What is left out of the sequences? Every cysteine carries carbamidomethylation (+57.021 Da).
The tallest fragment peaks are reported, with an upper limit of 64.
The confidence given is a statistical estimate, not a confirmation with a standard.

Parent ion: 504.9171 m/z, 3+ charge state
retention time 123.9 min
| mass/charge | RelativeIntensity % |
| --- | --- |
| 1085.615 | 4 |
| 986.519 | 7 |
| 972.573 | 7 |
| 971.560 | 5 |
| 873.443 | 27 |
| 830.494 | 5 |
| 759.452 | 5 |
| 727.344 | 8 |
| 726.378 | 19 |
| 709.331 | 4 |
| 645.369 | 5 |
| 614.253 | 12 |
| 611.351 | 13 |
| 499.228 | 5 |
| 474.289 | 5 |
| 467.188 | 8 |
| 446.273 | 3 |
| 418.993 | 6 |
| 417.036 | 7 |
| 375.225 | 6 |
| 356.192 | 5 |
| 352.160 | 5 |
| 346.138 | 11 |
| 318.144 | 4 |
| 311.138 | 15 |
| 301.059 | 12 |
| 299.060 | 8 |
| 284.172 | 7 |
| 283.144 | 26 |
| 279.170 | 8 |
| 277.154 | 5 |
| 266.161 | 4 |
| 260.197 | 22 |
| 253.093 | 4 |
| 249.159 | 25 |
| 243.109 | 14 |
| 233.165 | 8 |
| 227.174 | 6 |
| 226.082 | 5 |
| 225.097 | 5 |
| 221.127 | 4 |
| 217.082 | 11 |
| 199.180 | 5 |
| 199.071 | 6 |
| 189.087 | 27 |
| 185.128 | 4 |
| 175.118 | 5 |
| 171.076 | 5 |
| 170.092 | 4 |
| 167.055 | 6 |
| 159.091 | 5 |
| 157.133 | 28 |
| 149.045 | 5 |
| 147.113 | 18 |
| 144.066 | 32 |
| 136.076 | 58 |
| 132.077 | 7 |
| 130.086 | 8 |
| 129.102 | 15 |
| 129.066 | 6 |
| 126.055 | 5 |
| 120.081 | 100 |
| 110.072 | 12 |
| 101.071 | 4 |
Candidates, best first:
- DTFYIFN(+0.98)HVDIK, very high
Mods: deamidation on N7
Precursor mass error: -0.1 ppm
Explained intensity: 62%
From protein: Transmembrane 9 superfamily member 2 (Tm9sf2, P58021)
Protein positions: 203-214
Stretches of unproven order: D1-T2, F3-I5
Annotated peaks: 110.07 -> imm(H), 120.08 -> imm(F), 129.10 -> y1-H2O, 130.09 -> y1-NH3, 136.08 -> imm(Y), 147.11 -> y1, 189.09 -> a2, 199.07 -> b2-H2O, 217.08 -> b2, 225.10 -> int. N(+0.98)H-CO, 249.16 -> int. YI-CO, 253.09 -> int. N(+0.98)H, 260.20 -> y2, 277.15 -> int. YI, 283.14 -> int. FY-CO, 311.14 -> int. FY, 346.14 -> b3-H2O, 352.16 -> int. N(+0.98)HV, 375.23 -> y3, 467.19 -> int. N(+0.98)HVD, 474.29 -> y4, 499.23 -> int. FN(+0.98)HV, 611.35 -> y5, 726.38 -> y6, 873.44 -> y7

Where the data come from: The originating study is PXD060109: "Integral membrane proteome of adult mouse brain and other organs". Sample species: Mus musculus. Proteolytic enzyme: trypsin.